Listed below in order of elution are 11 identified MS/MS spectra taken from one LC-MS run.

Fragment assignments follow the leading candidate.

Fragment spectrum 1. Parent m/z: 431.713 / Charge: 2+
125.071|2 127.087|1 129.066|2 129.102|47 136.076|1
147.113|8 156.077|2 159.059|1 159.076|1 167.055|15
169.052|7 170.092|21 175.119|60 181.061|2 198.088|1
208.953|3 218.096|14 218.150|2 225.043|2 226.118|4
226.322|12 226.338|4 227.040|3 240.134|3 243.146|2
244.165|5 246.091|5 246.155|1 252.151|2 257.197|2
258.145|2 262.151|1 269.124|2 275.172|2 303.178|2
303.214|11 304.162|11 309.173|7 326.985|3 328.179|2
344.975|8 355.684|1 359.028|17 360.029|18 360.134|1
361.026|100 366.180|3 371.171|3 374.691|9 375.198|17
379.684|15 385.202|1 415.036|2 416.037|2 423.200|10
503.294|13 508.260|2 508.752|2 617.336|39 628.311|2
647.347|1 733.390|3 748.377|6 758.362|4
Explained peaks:
175.119  y1
304.162  y2
375.198  y3
503.294  y4
252.151  y4^2
617.336  y5
309.173  y5^2
748.377  y6
374.691  y6^2
246.091  b2
360.134  b3
243.146  y4-H2O^2
366.180  y6-NH3^2
218.096  a2
423.200  p-NH3^2
Proposed sequence: NMNKAER (confident, 99%)
Calculated monoisotopic mass: 861.4127 Da | From protein: Bleomycin hydrolase (Blmh, P70645) | Species: Rattus norvegicus

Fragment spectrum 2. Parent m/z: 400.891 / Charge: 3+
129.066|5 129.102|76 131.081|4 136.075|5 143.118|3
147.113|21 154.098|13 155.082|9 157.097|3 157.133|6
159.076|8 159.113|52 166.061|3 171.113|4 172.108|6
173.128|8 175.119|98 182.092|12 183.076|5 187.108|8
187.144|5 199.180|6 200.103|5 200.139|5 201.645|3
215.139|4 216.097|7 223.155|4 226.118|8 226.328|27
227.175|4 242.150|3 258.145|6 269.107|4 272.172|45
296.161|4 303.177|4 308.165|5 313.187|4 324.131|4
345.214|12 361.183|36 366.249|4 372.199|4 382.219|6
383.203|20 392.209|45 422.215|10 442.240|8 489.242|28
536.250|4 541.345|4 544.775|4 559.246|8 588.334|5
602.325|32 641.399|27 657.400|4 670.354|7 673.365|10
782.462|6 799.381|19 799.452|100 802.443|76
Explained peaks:
147.113  y1
345.214  y3
641.399  y6
187.108  b2
258.145  b3
129.102  y1-H2O
159.113  a2
Proposed sequence: SVASSQPAKPTK (probable, 90%)
Calculated monoisotopic mass: 1199.6510 Da | From protein: Tight junction protein ZO-1 (Tjp1, A0A0G2K2P5) | Species: Rattus norvegicus

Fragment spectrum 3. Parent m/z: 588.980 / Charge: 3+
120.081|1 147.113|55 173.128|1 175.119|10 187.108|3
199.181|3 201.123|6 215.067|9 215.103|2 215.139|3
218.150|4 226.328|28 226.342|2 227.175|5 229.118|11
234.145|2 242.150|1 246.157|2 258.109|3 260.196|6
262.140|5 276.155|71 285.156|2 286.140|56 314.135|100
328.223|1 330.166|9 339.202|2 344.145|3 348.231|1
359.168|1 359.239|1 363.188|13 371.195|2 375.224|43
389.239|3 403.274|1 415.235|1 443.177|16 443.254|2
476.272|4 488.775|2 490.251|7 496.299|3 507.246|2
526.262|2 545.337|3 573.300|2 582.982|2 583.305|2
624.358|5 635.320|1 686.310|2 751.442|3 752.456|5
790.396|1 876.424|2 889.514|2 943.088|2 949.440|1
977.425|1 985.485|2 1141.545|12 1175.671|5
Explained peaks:
175.119  y1
246.157  y2
359.239  y3
496.299  y4
624.358  y5
752.456  y6
889.514  y7
488.775  y8^2
876.424  b7
507.246  b8^2
635.320  b10^2
582.982  p-H2O^3
583.305  p-NH3^3
120.081  imm(F)
Proposed sequence: FRQVEESHKQHLAR (probable, 90%)
Calculated monoisotopic mass: 1763.9179 Da | From protein: Noelin (Olfm1, Q62609) | Species: Rattus norvegicus

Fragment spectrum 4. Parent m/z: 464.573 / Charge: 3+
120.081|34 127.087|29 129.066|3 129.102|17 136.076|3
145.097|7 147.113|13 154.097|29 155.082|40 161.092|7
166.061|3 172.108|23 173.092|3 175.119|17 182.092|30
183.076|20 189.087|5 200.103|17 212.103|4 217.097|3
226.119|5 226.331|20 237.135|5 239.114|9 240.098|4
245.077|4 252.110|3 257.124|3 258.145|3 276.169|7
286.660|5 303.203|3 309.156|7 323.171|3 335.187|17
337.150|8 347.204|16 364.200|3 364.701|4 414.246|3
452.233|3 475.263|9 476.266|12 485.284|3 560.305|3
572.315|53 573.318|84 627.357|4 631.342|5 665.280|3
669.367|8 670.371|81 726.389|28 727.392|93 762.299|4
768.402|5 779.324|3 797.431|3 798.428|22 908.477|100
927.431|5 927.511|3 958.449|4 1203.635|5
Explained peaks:
147.113  y1
303.203  y3
560.305  y6
631.342  y7
768.402  y8
1203.635  y13
189.087  b2
129.102  y1-H2O
161.092  a2
Proposed sequence: STGGHALHAGAEGVK (probable, 90%)
Calculated monoisotopic mass: 1390.6953 Da | From protein: Caskin-1 (Caskin1, Q8VHK2) | Species: Rattus norvegicus
Probably co-isolated: QAGPPQATR (2+, m/z 463.25): y1 175.119, b2 200.103, b3 257.124, y2 276.169, y3 347.204, y4 475.263, y5 572.315, y6 669.367, y7 726.389, y8 797.431

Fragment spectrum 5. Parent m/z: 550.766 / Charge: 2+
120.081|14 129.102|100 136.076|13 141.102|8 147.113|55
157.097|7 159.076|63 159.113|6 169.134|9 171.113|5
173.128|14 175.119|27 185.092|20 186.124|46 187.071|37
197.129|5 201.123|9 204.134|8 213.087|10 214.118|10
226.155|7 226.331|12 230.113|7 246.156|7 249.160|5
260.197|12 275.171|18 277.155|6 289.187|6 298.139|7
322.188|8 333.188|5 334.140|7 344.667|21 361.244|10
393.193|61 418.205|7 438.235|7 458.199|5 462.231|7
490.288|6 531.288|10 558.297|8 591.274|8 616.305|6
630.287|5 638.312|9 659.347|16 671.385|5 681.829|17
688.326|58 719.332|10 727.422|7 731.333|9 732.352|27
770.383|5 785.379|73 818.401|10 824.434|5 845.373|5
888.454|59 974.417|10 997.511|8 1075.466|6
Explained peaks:
175.119  y1
333.188  y3
462.231  y4
591.274  y5
688.326  y6
344.667  y6^2
785.379  y7
393.193  y7^2
201.123  b2
298.139  b3-H2O
173.128  a2
Proposed sequence: LSDPPEETGR (confident, 99%)
Calculated monoisotopic mass: 1099.5146 Da | From protein: COX assembly mitochondrial protein (Cmc2, A0A8I6A307) | Species: Rattus norvegicus

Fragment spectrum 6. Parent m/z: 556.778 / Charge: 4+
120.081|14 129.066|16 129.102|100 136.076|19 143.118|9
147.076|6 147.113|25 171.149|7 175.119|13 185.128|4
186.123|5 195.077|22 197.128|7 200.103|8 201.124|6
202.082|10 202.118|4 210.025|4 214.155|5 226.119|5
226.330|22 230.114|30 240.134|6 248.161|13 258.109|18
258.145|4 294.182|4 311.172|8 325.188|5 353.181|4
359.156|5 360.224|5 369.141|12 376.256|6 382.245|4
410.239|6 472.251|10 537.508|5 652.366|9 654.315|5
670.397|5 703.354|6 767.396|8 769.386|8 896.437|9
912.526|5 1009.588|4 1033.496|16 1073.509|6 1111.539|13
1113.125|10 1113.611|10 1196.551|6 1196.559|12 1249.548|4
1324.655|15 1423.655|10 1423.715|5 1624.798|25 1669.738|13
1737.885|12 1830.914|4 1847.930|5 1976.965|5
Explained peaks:
147.113  y1
248.161  y2
376.256  y3
652.366  y5
767.396  y6
896.437  y7
1033.496  y8
1196.559  y9
1324.655  y10
1423.715  y11
769.386  y12^2
1624.798  y13
1737.885  y14
230.114  b2
359.156  b3
129.102  y1-H2O
654.315  y10-NH3^2
703.354  y11-H2O^2
1847.930  y15-H2O
202.118  a2
120.081  imm(F)
136.076  imm(Y)
Proposed sequence: TQEQISNVKYHEDFEKTK (confident, 99%)
Calculated monoisotopic mass: 2223.0808 Da | From protein: Lasp-2 (Nebl, A6JM82) | Species: Rattus norvegicus

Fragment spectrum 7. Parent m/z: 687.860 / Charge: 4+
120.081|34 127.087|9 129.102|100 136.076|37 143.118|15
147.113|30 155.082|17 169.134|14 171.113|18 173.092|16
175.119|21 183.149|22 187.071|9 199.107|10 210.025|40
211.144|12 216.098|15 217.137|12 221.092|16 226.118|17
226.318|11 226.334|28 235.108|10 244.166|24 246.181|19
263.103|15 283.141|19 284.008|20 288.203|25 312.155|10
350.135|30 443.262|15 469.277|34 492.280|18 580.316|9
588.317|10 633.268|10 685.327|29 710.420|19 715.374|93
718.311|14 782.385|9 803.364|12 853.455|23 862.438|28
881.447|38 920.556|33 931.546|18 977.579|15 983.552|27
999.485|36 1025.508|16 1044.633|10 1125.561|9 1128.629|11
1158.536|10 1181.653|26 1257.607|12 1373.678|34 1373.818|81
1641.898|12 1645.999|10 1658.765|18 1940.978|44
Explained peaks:
147.113  y1
244.166  y2
469.277  y4
710.420  y6
920.556  y8
977.579  y9
1158.536  b10
1257.607  b11
1658.765  b15
129.102  y1-H2O
Proposed sequence: AREDKDLDSQVSQEGLGPLLQPQPK (probable, 90%)
Calculated monoisotopic mass: 2747.4090 Da | From protein: HCLS1-associated protein X-1 (Hax1, Q7TSE9) | Species: Rattus norvegicus
Probably co-isolated: YGEYFPGTGDLR (2+, m/z 687.82): y1 175.119, b2 221.092, y2 288.203, b3 350.135, y7 715.374, y8 862.438, y9 1025.508

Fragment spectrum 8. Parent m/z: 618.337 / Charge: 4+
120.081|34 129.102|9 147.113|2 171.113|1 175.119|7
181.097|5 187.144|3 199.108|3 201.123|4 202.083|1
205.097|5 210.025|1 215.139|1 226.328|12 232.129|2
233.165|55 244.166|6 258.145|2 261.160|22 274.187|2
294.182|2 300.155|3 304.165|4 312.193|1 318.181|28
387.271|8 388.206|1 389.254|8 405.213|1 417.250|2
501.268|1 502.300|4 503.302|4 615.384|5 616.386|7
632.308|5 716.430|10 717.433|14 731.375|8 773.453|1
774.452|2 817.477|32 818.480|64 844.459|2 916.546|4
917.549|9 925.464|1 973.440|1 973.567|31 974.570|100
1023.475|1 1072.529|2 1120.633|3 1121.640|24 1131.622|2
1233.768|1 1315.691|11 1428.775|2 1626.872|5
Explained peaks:
147.113  y1
244.166  y2
1315.691  y11
1428.775  y12
1626.872  y14
501.268  b5
632.308  b6
731.375  b7
844.459  b8
129.102  y1-H2O
120.081  imm(F)
Proposed sequence: KGESVMVLPTLPEEEAKQLFPK (probable, 90%)
Calculated monoisotopic mass: 2469.3189 Da | From protein: Peroxiredoxin-6 (Prdx6, O35244) | Species: Rattus norvegicus
Probably co-isolated: IFGVTTLDIVR (2+, m/z 617.36): y1 175.119, b2 261.160, y2 274.187, b3 318.181, y3 387.271, b4 417.250, y4 502.300, y5 615.384, y6 716.430, y7 817.477, y8 916.546, y9 973.567, y10 1120.633

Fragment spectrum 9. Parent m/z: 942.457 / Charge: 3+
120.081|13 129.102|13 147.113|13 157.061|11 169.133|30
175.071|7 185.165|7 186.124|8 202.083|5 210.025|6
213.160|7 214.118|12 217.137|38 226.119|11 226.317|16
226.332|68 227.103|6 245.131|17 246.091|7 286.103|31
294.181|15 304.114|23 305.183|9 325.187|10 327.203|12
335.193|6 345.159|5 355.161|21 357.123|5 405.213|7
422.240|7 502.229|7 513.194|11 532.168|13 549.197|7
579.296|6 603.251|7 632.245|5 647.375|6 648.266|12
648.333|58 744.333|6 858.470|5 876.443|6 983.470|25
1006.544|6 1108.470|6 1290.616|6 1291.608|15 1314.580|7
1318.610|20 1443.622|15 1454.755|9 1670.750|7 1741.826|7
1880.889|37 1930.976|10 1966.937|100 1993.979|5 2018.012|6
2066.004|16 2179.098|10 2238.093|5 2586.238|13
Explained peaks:
147.113  y1
294.181  y2
422.240  y3
648.333  y5
858.470  y7
983.470  y16^2
175.071  b2
304.114  b3
549.197  b5
648.266  b6
129.102  y1-H2O
405.213  y3-NH3
157.061  b2-H2O
286.103  b3-H2O
532.168  b5-NH3
325.187  int. VPQ
327.203  int. NVL
345.159  int. MNV
355.161  int. PEQ
502.229  int. PEQF
513.194  int. PQGDD
120.081  imm(F)
Proposed sequence: SSEMNVLVPQGDDYREFPIPEQFK (probable, 90%)
Calculated monoisotopic mass: 2824.3378 Da | From protein: Adenylyl cyclase-associated protein 2 (Cap2, P52481) | Species: Rattus norvegicus

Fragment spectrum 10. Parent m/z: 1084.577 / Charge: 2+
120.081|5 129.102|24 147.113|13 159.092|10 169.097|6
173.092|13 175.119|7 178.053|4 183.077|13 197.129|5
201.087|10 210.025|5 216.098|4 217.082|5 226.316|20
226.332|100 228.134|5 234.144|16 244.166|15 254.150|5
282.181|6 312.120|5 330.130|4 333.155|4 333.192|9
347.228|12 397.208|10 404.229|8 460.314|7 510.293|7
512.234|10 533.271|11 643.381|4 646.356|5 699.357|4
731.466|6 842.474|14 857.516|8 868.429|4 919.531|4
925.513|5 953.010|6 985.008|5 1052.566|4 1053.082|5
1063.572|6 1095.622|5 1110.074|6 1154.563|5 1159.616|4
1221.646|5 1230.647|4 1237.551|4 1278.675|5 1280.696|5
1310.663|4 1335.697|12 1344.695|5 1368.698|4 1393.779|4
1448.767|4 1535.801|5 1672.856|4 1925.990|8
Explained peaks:
147.113  y1
333.192  y2
404.229  y3
533.271  y4
646.356  y5
842.474  y7
1159.616  y10
1344.695  y12
985.008  y18^2
129.102  y1-H2O
925.513  y8-CH4SO
1095.622  y10-CH4SO
1280.696  y12-CH4SO
1393.779  y13-CH4SO
953.010  y18-CH4SO^2
159.092  imm(W)
Proposed sequence: AKPALDDLGQGLM[+15.9949]PVLEAWK (probable, 90%)
Calculated monoisotopic mass: 2167.1347 Da | From protein: Apolipoprotein A-I (Apoa1, P04639) | Species: Rattus norvegicus

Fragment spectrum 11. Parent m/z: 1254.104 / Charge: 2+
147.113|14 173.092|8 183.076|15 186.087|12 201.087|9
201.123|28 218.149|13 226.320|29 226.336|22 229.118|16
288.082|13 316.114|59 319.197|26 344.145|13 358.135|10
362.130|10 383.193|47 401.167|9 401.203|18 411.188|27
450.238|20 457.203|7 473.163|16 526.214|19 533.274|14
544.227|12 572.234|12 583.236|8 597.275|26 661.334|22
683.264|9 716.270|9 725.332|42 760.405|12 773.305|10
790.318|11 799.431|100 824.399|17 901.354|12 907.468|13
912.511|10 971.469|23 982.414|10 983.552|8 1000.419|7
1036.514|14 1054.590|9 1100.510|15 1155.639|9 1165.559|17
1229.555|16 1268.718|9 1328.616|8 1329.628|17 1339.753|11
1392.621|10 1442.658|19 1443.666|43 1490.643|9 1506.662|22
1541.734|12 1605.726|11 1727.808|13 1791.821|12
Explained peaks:
799.431  y7
912.511  y8
983.552  y9
1054.590  y10
1155.639  y11
1268.718  y12
1339.753  y13
1506.662  b14-H2O
Proposed sequence: VSC[+57.0215]SDNEFTQALTAAIPPESLTR (probable, 90%)
Calculated monoisotopic mass: 2506.2010 Da | From protein: MICOS complex subunit Mic60 (Immt, Q3KR86) | Species: Rattus norvegicus

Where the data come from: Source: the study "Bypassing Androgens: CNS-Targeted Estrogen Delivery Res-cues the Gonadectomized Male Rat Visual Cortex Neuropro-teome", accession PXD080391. The sample under study is from Rattus norvegicus. Sample conditions: strain: Brown Norway; material: visual cortex. Proteins were digested with trypsin. Spectra from Orbitrap Exploris 480.